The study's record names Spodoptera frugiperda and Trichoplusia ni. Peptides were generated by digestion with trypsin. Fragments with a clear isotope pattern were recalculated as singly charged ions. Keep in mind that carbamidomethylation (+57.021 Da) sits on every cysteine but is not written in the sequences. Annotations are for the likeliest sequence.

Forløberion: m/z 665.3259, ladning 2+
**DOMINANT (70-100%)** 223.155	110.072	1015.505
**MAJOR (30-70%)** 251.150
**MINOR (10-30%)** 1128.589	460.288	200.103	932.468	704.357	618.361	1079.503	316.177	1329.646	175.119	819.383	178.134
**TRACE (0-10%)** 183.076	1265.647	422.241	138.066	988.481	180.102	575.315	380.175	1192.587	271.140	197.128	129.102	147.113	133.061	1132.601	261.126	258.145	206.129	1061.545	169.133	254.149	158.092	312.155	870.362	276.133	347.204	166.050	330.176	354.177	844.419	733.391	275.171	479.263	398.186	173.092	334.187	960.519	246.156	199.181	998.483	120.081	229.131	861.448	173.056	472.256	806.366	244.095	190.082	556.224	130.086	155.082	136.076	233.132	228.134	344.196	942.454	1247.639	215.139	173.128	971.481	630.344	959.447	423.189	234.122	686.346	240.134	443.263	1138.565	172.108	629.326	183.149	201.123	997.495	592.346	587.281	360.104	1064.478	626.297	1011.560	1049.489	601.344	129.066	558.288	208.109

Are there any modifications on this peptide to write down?
Yes. What should be reported: oxidation on M3.

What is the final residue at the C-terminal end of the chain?
Arginine (R).

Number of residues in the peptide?
It has 11 residues.

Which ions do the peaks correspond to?
y1 = 175.119 | y2 = 246.156 | y3 = 347.204 | y4 = 460.288 | y5 = 575.315 | y6 = 704.357 | y7 = 819.383 | y8 = 932.468 | y9 = 1079.503 | y10 = 1192.587 | b2 = 251.150 | b3 = 398.186 | b5 = 626.297 | b7 = 870.362 | y1-NH3 = 158.092 | y2-NH3 = 229.131 | y3-NH3 = 330.176 | y4-NH3 = 443.263 | y5-NH3 = 558.288 | y6-H2O = 686.346 | y9-CH4SO = 1015.505 | y10-CH4SO = 1128.589 | b3-CH4SO = 334.187 | b3-H2O = 380.175 | b7-CH4SO = 806.366 | a2 = 223.155 | parent = 1329.646 | int(TA-H2O) = 155.082 | int(TA) = 173.092 | int(LT-H2O) = 197.128 | int(LT) = 215.139 | int(IM[Oxidation]-CO) = 233.132 | int(IM[Oxidation]) = 261.126 | int(DED) = 360.104 | immonium H = 110.072

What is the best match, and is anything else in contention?
HIM[Oxidation]IDEDLTAR [99%]

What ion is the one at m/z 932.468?
At m/z 932.468: y8, corresponding to the last 8 residues (IDEDLTAR), charge 1+.

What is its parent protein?
Integrin-linked protein kinase (LOC118272713, A0A2H1V9X2, Spodoptera frugiperda), residues 331 to 341 (shared; other genes: 1).